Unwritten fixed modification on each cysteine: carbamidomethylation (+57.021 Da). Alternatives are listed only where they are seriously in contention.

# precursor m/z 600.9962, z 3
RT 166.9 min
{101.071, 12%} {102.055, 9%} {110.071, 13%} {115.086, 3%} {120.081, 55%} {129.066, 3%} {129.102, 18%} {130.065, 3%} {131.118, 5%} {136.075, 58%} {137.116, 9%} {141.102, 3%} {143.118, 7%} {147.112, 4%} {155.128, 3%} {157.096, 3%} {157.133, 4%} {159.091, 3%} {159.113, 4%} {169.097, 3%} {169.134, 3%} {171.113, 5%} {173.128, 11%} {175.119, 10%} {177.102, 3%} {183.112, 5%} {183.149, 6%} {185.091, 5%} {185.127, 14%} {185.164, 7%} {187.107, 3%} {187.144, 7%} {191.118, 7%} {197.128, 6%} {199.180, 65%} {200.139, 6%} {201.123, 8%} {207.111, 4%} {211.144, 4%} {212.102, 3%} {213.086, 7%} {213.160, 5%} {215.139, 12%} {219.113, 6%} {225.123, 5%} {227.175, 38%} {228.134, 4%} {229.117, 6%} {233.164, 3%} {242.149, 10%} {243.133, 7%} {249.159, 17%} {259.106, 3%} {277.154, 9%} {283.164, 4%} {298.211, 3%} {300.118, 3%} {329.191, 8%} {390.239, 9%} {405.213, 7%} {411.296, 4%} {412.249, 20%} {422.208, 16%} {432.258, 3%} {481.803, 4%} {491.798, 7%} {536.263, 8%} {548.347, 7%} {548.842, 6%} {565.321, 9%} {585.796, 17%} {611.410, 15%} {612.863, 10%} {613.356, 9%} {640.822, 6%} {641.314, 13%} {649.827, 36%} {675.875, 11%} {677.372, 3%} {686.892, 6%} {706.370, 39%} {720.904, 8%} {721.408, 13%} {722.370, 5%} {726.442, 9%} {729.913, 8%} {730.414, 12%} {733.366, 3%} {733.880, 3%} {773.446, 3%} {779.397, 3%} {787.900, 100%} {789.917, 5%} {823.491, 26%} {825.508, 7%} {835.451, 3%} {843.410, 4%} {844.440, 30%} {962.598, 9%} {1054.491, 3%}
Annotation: 175.119 = y(1)+, 565.321 = y(4)+, 283.164 = y(4)++, 843.410 = y(6)+, 422.208 = y(6)++, 536.263 = y(8)++, 585.796 = y(9)++, 649.827 = y(10)++, 706.370 = y(11)++, 787.900 = y(12)++, 844.440 = y(13)++, 227.175 = b(2)+, 390.239 = b(3)+, 1054.491 = y(8)-NH3+, 640.822 = y(10)-H2O++, 641.314 = y(10)-NH3++, 199.180 = a(2)+, 185.164 = VL-CO internal, 200.139 = QV-CO internal, 201.123 = LD-CO internal, 213.160 = VL internal, 228.134 = QV internal, 229.117 = LD internal, 242.149 = LQ internal, 249.159 = LY-CO internal, 277.154 = LY internal, 405.213 = YLQ internal, 101.071 = imm Q, 120.081 = imm F, 136.075 = imm Y
Proposed peptide: ILYLQVLDYDRFSR
How sure: almost certain
Mods: none | Monoisotopic mass: 1799.9570 Da | Intensity explained: 57% | Bonds covered: 9 of 13 | Protein: Synaptotagmin-7 (SYT7, O43581) | Organism: Homo sapiens

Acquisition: Sample origin: Homo sapiens. Conditions of this sample: material: prostate tissue (FFPE radical prostatectomy); extract: whole cell protein extract, SAX fractionated; method: Super-SILAC spike-in reference, Q Exactive. Enzymatic digestion was performed using trypsin. These are HCD spectra.